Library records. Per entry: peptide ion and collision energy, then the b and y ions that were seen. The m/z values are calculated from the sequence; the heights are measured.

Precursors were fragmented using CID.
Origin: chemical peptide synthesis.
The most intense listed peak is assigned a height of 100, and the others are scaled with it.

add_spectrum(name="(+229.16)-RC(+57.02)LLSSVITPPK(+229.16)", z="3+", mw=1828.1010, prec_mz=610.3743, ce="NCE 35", mz=[237.168, 285.694, 336.218, 376.276, 386.271, 430.255, 473.328, 523.305, 529.326, 546.302, 570.381, 579.847, 585.868, 630.371, 642.410, 659.386, 671.429, 678.897, 722.426, 727.424, 772.470, 784.513, 859.502, 883.581, 946.534, 1045.603, 1158.687, 1259.734], intensity=[1, 19, 4, 25, 2, 2, 33, 50, 7, 4, 71, 77, 4, 100, 3, 2, 33, 4, 1, 4, 1, 8, 2, 2, 3, 8, 5, 6], ion=["y2^2", "y3^2", "y4^2", "y1", "b1", "b5^2", "y2", "b7^2", "y8^2", "b2", "y3", "b8^2", "y9^2", "b9^2", "y10^2", "b3", "y4", "b10^2", "y11^2", "b11^2", "b4", "y5", "b5", "y6", "b6", "b7", "b8", "b9"])

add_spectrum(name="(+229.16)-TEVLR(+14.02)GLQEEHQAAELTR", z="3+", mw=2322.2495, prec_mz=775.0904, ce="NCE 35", mz=[276.167, 295.169, 330.687, 331.218, 389.251, 421.768, 450.279, 460.260, 463.246, 506.821, 518.293, 527.767, 559.329, 570.851, 589.330, 592.289, 635.372, 656.318, 660.367, 672.413, 699.893, 712.860, 741.371, 768.423, 788.426, 826.429, 832.452, 842.530, 867.970, 882.971, 899.551, 903.489, 925.485, 932.505, 968.010, 997.027, 1012.635, 1024.552, 1054.528, 1075.076, 1140.694, 1183.570, 1269.736, 1311.629, 1398.779, 1424.713, 1481.734, 1535.838], intensity=[4, 2, 3, 9, 27, 10, 8, 25, 16, 9, 18, 3, 26, 20, 30, 4, 30, 10, 62, 28, 100, 20, 20, 12, 35, 15, 59, 8, 46, 8, 5, 37, 57, 53, 82, 9, 12, 22, 32, 37, 3, 8, 6, 2, 9, 3, 8, 2], ion=["y2", "y5^2", "y6^2", "b1", "y3", "b5^2", "b6^2", "b2", "y8^2", "b7^2", "y4", "y9^2", "b3", "b8^2", "y5", "y10^2", "b9^2", "y11^2", "y6", "b4", "b10^2", "y12^2", "y13^2", "b11^2", "y7", "y14^2", "b12^2", "b5", "b13^2", "y15^2", "b6", "b14^2", "y8", "y16^2", "b15^2", "y17^2", "b7", "b16^2", "y9", "b17^2", "b8", "y10", "b9", "y11", "b10", "y12", "y13", "b11"])

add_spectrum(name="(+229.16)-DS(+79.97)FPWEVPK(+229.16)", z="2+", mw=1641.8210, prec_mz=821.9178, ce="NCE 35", mz=[345.197, 376.276, 473.328, 512.195, 572.397, 649.823, 659.264, 701.440, 756.317, 887.519, 942.396, 984.572, 1071.439, 1131.640, 1170.507, 1267.560, 1298.638], intensity=[27, 15, 100, 11, 28, 1, 5, 8, 3, 4, 5, 78, 22, 41, 44, 2, 9], ion=["b1", "y1", "y2", "b2", "y3", "y8^2", "b3", "y4", "b4", "y5", "b5", "y6", "b6", "y7", "b7", "b8", "y8"])

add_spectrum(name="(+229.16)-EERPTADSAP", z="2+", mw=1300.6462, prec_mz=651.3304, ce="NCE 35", mz=[359.213, 457.251, 488.255, 514.764, 558.280, 593.799, 644.357, 814.405, 943.448, 1028.521, 1115.553, 1186.590], intensity=[4, 2, 3, 100, 22, 48, 2, 3, 3, 1, 1, 5], ion=["b1", "b6^2", "b2", "b7^2", "b8^2", "b9^2", "b3", "y8", "y9", "b7", "b8", "b9"])